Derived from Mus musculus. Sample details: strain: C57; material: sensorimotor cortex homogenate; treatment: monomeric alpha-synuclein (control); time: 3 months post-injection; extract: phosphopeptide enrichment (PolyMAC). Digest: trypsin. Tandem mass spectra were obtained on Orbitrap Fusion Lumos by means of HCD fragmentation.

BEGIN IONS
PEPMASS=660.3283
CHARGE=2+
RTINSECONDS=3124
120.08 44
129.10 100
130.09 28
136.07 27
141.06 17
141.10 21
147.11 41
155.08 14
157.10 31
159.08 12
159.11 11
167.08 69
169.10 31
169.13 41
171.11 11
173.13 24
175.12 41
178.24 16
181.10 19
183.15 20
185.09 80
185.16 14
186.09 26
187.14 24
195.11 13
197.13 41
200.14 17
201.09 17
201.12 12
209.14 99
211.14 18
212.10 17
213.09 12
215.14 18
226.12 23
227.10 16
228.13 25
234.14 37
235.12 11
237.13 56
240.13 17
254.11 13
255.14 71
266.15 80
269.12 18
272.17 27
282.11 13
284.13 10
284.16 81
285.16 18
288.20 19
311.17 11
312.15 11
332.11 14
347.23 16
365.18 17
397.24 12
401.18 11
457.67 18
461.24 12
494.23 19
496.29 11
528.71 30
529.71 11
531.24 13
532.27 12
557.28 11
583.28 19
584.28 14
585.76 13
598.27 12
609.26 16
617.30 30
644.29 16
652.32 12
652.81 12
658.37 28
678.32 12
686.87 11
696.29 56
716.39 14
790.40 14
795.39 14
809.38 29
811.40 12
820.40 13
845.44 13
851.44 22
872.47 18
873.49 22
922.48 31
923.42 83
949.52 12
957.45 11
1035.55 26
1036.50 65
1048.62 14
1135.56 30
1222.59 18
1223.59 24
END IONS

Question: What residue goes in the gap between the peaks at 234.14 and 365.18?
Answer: Observed difference: 131.04. Matching residue: methionine (M). Residue mass: 131.04.

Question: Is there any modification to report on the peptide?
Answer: Nope.

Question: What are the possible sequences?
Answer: PSVINISDEMSK (prob. 0.99)

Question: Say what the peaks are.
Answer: 129.10 is y1-H2O, 130.09 is y1-NH3, 147.11 is y1, 157.10 is a2, 167.08 is b2-H2O, 185.09 is b2, 234.14 is y2, 266.15 is b3-H2O, 284.16 is b3, 332.11 is int SDE, 365.18 is y3, 397.24 is b4, 494.23 is y4, 609.26 is y5, 696.29 is y6, 809.38 is y7, 923.42 is y8, 1036.50 is y9, 1135.56 is y10, 1222.59 is y11, 1223.59 is y11 13C

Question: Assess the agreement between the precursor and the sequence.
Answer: Referenced to the computed m/z of 660.3292, the error is -1.4 ppm.

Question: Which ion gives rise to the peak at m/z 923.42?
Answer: m/z 923.42 represents y8, namely the last 8 residues (NISDEMSK), charge 1+.

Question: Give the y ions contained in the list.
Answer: y1, y2, y3, y4, y5, y6, y7, y8, y9, y10 and y11.

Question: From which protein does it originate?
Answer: Sodium-driven chloride bicarbonate exchanger (Slc4a10, Q5DTL9), residues 1079 to 1090.